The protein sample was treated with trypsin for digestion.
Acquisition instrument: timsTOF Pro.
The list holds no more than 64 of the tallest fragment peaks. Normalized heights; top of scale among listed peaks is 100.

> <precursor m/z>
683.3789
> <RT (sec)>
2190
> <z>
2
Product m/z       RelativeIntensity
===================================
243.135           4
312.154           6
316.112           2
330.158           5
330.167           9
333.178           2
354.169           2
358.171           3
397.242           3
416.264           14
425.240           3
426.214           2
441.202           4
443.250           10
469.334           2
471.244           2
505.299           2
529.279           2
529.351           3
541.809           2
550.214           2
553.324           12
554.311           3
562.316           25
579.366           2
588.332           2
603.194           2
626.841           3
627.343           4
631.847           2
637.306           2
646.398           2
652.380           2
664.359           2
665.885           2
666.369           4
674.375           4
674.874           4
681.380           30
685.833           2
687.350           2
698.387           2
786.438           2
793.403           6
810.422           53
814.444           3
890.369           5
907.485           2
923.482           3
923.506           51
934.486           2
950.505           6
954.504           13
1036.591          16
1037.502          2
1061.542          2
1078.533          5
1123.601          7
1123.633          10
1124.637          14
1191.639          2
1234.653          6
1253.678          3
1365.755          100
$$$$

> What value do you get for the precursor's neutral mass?
Neutral mass: 1364.743 Da; formula: (m/z − 1.00728) × 2.

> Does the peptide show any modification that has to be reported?
No reportable modification.

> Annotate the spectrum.
416.264: y3+; 553.324: y4+; 681.380: y5+; 810.422: y6+; 923.506: y7+; 1036.591: y8+; 1123.633: y9+; 562.316: y9++; 626.841: y10++; 243.135: b2+; 330.167: b3+; 443.250: b4+; 950.505: b8+; 1191.639: b10+; 664.359: y5-NH3+; 793.403: y6-NH3+; 1234.653: y10-H2O+; 312.154: b3-H2O+; 425.240: b4-H2O+; 1061.542: b9-NH3+; 674.375: parent-H2O++; 674.874: parent-NH3++; 1365.755: parent+; 627.343: y10++ isotope

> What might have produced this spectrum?
LESLLEQHQLR
Match confidence: 0.99

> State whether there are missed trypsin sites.
No.

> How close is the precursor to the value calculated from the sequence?
The theoretical m/z is 683.3779, which gives an error of +1.5 ppm.

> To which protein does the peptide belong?
Haloacid dehalogenase-like hydrolase domain-containing protein 3 (EDS130_LOCUS589, A0A813MIM3, Adineta ricciae), residues 144 to 154; it is shared, with other genes numbering 1.

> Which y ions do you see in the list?
y3, y4, y5, y6, y7, y8, y9 and y10.